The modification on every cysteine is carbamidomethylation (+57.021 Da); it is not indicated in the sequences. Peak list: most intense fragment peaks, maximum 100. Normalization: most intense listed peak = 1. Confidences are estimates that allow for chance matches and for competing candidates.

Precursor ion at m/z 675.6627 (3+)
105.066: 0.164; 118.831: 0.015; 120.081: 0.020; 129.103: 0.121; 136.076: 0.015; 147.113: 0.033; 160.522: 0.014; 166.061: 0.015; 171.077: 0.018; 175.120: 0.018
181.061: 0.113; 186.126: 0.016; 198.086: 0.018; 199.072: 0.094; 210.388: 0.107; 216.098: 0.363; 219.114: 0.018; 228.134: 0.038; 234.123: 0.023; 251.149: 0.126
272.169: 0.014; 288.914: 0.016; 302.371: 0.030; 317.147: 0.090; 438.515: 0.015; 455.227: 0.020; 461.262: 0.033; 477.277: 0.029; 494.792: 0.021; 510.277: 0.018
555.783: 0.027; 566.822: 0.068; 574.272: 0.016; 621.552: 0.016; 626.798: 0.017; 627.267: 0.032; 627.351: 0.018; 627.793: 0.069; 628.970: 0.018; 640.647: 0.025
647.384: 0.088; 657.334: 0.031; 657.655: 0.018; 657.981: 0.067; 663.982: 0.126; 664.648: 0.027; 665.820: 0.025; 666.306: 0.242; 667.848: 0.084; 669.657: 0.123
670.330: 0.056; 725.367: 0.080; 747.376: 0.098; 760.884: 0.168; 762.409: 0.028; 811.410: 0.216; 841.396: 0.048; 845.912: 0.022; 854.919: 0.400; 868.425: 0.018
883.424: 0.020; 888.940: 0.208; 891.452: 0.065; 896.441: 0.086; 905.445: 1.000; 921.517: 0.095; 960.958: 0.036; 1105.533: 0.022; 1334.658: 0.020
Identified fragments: y1-H2O 129.103, y1 147.113, b2-H2O 198.086, b2-NH3 199.072, b2 216.098, b3 317.147, y4 477.277, y9^2 510.277, y10^2 566.822, y6 647.384, y12^2 667.848, p-H2O^3 669.657, y13^2 725.367, y14^2 760.884, y7 762.409, y15^2 811.410, y16-H2O^2 845.912, y16^2 854.919, y8 891.452, y17-H2O^2 896.441, y17^2 905.445, y18-NH3^2 960.958
Assignment: SQTSTADSDLKEDGISSRK
Reliability: 0.99
Formula: C80H137N25O36 | Error: +0.2 ppm | Bond coverage: 13 of 18 | Protein: MAP/microtubule affinity-regulating kinase 3 (MARK3, P27448) | Neutral mass: 2023.966 Da

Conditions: The analysed material came from Homo sapiens. Recorded for this sample: material: cultured breast cancer cells. Enzyme used for proteolysis: trypsin. The spectra were recorded with HCD fragmentation.